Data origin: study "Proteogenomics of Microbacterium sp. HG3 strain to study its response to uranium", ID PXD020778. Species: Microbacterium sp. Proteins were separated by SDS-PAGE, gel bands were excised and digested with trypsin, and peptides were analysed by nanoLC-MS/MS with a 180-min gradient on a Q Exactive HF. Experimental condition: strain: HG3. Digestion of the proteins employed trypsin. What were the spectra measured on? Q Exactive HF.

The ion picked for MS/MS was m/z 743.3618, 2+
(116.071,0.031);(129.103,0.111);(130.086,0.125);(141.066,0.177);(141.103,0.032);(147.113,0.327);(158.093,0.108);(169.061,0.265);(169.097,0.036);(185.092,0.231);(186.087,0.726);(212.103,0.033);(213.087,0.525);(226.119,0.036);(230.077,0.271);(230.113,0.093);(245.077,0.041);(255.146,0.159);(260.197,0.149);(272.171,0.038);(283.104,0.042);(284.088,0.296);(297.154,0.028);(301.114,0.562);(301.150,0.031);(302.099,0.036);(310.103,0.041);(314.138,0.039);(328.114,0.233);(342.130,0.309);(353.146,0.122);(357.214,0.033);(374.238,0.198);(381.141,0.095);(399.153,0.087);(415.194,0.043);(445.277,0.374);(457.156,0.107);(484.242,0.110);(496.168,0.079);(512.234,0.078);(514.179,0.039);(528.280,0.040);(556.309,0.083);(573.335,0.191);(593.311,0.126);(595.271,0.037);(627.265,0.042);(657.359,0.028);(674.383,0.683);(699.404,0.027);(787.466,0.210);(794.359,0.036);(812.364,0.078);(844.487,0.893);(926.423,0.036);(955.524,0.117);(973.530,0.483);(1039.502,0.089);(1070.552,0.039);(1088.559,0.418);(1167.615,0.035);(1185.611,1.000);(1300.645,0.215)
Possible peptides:
1) ANDPDEGLTQANIK - 99%
Modified residues: none | Chemical formula: C61H100N18O25 | Calculated monoisotopic mass: 1484.7107 Da | Precursor error: -1.1 ppm | Backbone bonds with an ion: 12 of 13 | Precursor neutral mass: 1484.709 Da | Order not fixed by the main ion series: A1-N2
Identified fragments:
y1-H2O	129.103
y1-NH3	130.086
y1	147.113
a2	158.093
b2-NH3	169.061
int DP-CO	185.092
b2	186.087
int TQ-H2O	212.103
int DP	213.087
int ND	230.077
int TQ	230.113
int DE	245.077
y2	260.197
b3-H2O	283.104
b3-NH3	284.088
b3	301.114
int TQA	301.150
int DEG	302.099
int DPD	328.114
int PDE	342.130
y3-NH3	357.214
y3	374.238
b4-NH3	381.141
int PDEG	399.153
int TQAN	415.194
y4	445.277
int DPDE	457.156
b5-NH3	496.168
int PDEGL	512.234
y5-NH3	556.309
y5	573.335
y11^2	593.311
y6-NH3	657.359
y6	674.383
y7	787.466
y8	844.487
y9-H2O	955.524
y9	973.530
y10-H2O	1070.552
y10	1088.559
y11	1185.611
y12	1300.645